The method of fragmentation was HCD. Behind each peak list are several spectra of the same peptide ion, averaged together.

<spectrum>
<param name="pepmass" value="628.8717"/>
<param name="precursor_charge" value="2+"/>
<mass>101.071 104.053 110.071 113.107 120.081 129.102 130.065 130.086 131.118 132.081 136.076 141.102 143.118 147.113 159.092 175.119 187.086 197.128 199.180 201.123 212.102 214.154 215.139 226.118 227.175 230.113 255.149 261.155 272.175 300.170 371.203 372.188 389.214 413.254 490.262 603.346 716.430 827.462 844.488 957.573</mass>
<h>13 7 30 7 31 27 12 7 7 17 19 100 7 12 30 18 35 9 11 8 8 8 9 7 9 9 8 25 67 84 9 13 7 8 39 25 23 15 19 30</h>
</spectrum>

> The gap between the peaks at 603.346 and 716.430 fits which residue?
The gap is 113.084, which matches leucine or isoleucine (L/I), residue mass 113.084.

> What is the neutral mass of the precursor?
Neutral mass: 1255.729 Da; formula: (m/z − 1.00728) × 2.

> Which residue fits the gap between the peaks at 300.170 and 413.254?
Delta = 113.084; match: leucine or isoleucine (L/I) (residue mass 113.084).

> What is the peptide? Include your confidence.
LWLQIITQNK
Assignment confidence: firm
Alternatives: none in contention

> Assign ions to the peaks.
101.071 imm(Q), 129.102 y1-H2O, 130.086 y1-NH3, 147.113 y1, 159.092 imm(W), 197.128 internal-IT-H2O, 199.180 internal-II-CO, 212.102 internal-TQ-H2O, 215.139 internal-IT, 227.175 internal-II, 230.113 internal-TQ, 261.155 y2, 272.175 a2, 300.170 b2, 371.203 y3-H2O, 372.188 y3-NH3, 389.214 y3, 413.254 b3, 490.262 y4, 603.346 y5, 716.430 y6, 827.462 y7-NH3, 844.488 y7, 957.573 y8

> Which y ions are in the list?
y1, y2, y3, y4, y5, y6, y7 and y8.

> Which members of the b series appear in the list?
b2 and b3.

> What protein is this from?
Mechanosensing system component YbdG (ybdG, P0AAT4), residues 58 to 67.

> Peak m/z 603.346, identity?
m/z 603.346, ion y5, the last 5 residues (ITQNK), charge 1+.